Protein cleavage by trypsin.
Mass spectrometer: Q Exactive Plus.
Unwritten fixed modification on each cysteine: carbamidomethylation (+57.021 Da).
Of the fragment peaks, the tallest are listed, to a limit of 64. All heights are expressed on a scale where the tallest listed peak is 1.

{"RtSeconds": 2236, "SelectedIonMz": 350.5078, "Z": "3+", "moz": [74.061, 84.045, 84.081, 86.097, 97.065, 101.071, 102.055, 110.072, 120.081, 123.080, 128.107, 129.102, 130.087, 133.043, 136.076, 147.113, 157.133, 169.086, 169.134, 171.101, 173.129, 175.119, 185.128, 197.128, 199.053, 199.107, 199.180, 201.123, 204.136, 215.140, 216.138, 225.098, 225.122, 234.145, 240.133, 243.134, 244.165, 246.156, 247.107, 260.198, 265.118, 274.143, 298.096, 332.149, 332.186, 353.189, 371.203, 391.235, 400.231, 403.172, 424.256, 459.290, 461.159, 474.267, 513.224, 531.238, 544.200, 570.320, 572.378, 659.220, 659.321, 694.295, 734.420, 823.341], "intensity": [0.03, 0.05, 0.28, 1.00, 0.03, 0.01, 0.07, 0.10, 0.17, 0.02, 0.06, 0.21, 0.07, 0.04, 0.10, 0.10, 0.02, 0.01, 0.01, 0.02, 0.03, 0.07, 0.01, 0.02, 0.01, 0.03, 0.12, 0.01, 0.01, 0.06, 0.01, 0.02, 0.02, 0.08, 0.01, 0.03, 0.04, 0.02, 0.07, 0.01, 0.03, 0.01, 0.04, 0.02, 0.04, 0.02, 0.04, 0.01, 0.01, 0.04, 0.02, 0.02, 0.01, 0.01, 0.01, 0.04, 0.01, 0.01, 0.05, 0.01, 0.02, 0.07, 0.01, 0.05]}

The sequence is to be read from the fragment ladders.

The precursor ion at m/z 350.5078 carries charge 3+, so its neutral mass is 1048.502 Da.

Starting from water plus a proton (19.018), the y series reads from the C-terminus:
y1 147.113: +128.095 = K
y2 234.145: +87.032 = S
y3 371.203: +137.058 = H
y4 531.238: +160.035 = C(+57.02)
y5 694.295: +163.057 = Y
y6 823.341: +129.046 = E
Beyond the last y ion, up to the whole peptide (MH+): 226.17 = a mass that would fit L/I + L/I

From these steps alone: {226.17}EYCHSK.

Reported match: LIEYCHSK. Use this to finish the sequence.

226.17 Da is LI, whose residues add up to 226.168.
Calculated mass 1048.501 Da; observed 1048.502 Da.

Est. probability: 0.99
Assignments: immonium L/I 86.097 | immonium K-NH3 84.081 | y1-H2O+ 129.102 | a2+ 199.180 | immonium Y 136.076 | immonium H 110.072 | y1+ 147.113 | y2+ 234.145 | immonium E 102.055 | y5+ 694.295 | y1-NH3+ 130.087 | IE-CO internal 215.140 | immonium E-H2O 84.045 | y6+ 823.341 | y3+ 371.203 | y4+ 531.238 | CH internal 298.096 | y6-H2O++ 403.172 | immonium C(cam) 133.043 | IE internal 243.134 | y1++ 74.061 | HS internal 225.098 | y3-H2O+ 353.189 | IE-H2O internal 225.122 | y4-H2O+ 513.224 | YCH internal 461.159 | y2-H2O+ 216.138